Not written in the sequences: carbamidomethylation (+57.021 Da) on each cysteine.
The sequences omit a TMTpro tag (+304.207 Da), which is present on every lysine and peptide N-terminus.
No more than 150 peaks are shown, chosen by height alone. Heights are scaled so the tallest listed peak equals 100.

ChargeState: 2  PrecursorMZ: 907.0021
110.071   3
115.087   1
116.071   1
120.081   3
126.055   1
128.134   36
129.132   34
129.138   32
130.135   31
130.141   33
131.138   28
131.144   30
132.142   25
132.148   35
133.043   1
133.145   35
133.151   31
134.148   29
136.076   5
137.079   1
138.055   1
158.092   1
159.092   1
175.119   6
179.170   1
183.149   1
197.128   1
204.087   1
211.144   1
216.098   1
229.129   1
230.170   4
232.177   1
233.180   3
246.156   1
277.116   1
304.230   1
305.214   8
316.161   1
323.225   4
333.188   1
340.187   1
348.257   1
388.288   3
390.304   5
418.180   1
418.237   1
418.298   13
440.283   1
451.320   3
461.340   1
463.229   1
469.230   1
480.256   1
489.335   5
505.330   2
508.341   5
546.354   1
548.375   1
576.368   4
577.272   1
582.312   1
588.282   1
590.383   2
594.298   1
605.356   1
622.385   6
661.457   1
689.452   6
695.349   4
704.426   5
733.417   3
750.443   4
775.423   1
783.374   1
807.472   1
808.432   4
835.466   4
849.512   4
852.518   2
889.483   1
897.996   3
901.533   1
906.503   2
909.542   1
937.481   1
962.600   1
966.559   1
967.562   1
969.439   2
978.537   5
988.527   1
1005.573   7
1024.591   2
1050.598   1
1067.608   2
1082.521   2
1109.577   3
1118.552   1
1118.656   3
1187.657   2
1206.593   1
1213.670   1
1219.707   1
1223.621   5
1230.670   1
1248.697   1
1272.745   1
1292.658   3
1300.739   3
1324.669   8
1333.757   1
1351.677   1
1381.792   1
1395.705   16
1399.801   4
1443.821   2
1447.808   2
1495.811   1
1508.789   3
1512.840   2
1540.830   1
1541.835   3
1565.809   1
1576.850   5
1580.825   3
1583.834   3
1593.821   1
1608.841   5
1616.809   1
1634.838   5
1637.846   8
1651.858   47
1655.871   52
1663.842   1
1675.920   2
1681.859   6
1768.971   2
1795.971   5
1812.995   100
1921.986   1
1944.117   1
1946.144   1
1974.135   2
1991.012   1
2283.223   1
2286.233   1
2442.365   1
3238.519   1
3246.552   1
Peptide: LATNMAVITNFSAR
Confidence: 99%
Competing matches: n/a
Elemental formula: C73[13C]7H134N20[15N]2O23S
Precursor mass error: +0.4 ppm
Explained intensity: 67%
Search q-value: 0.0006
Protein: Vacuolar protein sorting-associated protein 51 homolog (Vps51, A6HZC7)
Residues: 139-152
Organism: Rattus norvegicus
Order taken from the database: A6-V7
Interpreted peaks: 175.12: y1 +R; 246.16: y2 +A; 333.19: y3 +S; 480.26: y4 +F; 594.30: y5 +N; 695.35: y6 +T; 808.43: y7 +I; 978.54: y9 +AV; 1109.58: y10 +M; 1223.62: y11 +N; 1324.67: y12 +T; 1395.71: y13 +A; 418.30: b1 +L; 489.34: b2 +A; 590.38: b3 +T; 704.43: b4 +N; 835.47: b5 +M; 1005.57: b7 +AV; 1118.66: b8 +I; 1219.71: b9 +T; 1333.76: b10 +N; 158.09: y1-17; 229.13: y2-17; 316.16: y3-17; 463.23: y4-17; 577.27: y5-17; 1206.59: y11-17; 889.48: b6-17; 390.30: a1; 461.34: a2; 807.47: a5; 898.00: parent-18(2+); 1813.00: parent; 120.08: immonium F; 305.21: cleaved tag; 128.13: tag reporter; 129.13: tag reporter; 129.14: tag reporter; 130.14: tag reporter; 130.14: tag reporter; 131.14: tag reporter; 131.14: tag reporter; 132.14: tag reporter; 132.15: tag reporter; 133.15: tag reporter; 133.15: tag reporter; 134.15: tag reporter

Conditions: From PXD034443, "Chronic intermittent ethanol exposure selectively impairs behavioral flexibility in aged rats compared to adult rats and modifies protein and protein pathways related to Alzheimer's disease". Taxon: Rattus norvegicus. Recorded for this sample: material: hippocampus; time: aged (70 weeks old at start); tmt mix: ethanol gavage and water gavage rats; fraction: 19. For digestion, trypsin was used. MS instrument: Q Exactive HF.